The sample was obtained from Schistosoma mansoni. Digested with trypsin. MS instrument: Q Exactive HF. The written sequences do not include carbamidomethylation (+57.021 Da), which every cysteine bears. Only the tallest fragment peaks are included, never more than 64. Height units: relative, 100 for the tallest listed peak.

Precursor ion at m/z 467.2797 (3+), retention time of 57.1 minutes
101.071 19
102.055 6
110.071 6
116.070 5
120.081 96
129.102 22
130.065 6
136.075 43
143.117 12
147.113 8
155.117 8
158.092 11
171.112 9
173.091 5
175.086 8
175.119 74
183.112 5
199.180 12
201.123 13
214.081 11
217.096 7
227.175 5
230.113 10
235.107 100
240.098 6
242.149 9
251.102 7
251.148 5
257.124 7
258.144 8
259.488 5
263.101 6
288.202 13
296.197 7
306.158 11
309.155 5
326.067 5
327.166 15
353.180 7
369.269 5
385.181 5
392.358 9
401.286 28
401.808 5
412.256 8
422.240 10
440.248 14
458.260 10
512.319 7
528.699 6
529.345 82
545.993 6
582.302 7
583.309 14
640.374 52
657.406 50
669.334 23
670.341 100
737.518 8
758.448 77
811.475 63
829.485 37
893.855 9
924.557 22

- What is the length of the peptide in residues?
  A total of 13 residues.

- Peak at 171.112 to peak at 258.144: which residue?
  Spacing 87.032 -> serine (S), residue mass 87.032.

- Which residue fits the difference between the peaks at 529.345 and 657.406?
  Here the gap is 128.061, a match for glutamine (Q) with its residue mass of 128.059.

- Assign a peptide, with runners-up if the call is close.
  - LGSSLLATQQLIR (almost certain, 99%)

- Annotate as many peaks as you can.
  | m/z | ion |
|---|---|
| 175.12 | y1 |
| 288.20 | y2 |
| 401.29 | y3 |
| 529.35 | y4 |
| 657.41 | y5 |
| 758.45 | y6 |
| 829.49 | y7 |
| 171.11 | b2 |
| 258.14 | b3 |
| 458.26 | b5 |
| 158.09 | y1-NH3 |
| 512.32 | y4-NH3 |
| 640.37 | y5-NH3 |
| 811.48 | y7-H2O |
| 924.56 | y8-H2O |
| 327.17 | b4-H2O |
| 440.25 | b5-H2O |
| 143.12 | a2 |
| 173.09 | int AT |
| 183.11 | int SL-H2O |
| 199.18 | int LL-CO |
| 201.12 | int SL |
| 227.18 | int LL |
| 230.11 | int TQ |
| 242.15 | int QL |
| 257.12 | int QQ |
| 101.07 | imm. Q |